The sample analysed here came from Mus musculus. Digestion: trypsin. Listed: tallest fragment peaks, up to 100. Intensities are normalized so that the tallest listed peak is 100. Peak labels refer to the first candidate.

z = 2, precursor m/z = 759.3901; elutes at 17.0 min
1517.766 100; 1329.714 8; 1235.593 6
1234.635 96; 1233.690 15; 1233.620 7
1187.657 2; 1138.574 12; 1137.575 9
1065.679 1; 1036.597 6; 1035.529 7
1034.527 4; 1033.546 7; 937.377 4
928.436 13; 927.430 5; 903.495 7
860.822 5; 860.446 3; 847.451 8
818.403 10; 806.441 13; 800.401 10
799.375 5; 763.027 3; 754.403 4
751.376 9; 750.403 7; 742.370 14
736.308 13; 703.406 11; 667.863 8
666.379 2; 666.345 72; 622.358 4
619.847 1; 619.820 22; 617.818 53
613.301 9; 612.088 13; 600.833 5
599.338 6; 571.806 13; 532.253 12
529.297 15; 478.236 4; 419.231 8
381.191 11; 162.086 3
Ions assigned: 381.191 -> b3 | 478.236 -> b4 | 613.301 -> y4 | 617.818 -> y9 2+ | 666.345 -> y10 2+ | 799.375 -> y5 | 927.430 -> y6 | 1137.575 -> y8 | 1138.574 -> y8 isotope | 1234.635 -> y9 | 1517.766 -> parent
Candidate sequences:
1. WPPPLQWQYFR (99%)
Calculated monoisotopic mass: 1516.7616 Da
Bonds covered: 7 of 10
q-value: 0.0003
Protein's organism: Mus musculus